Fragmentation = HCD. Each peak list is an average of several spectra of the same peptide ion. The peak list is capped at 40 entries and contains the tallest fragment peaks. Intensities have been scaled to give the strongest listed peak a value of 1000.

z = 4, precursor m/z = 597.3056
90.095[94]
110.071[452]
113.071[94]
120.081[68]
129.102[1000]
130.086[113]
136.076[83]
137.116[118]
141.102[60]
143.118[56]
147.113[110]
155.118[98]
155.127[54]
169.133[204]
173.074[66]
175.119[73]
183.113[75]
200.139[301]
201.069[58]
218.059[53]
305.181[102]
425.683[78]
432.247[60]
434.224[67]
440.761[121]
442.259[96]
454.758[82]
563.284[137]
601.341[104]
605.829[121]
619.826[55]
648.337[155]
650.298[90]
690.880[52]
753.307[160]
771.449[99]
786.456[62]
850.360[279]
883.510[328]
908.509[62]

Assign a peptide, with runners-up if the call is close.
KIRFPEHC(+57.02)GIGIKPCSEEGTK
Estimated confidence: 0.99

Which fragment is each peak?
| m/z | ion |
|---|---|
| 147.113 | y1 +K |
| 305.181 | y3 +GT |
| 434.224 | y4 +E |
| 650.298 | y6 +SE |
| 753.307 | y7 +C |
| 850.360 | y8 +P |
| 425.683 | y8(2+) |
| 771.449 | b6 |
| 908.509 | b7 +H |
| 454.758 | b7(2+) |
| 619.826 | b10(2+) +C(+57.02)GI |
| 648.337 | b11(2+) +G |
| 129.102 | y1-18 |
| 130.086 | y1-17 |
| 110.071 | H immonium |
| 120.081 | F immonium |

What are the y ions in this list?
y1, y3, y4, y6, y7 and y8.

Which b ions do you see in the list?
b6, b7, b10 and b11.

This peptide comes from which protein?
Isocitrate dehydrogenase [NADP] (icd, P08200), residues 187 to 207.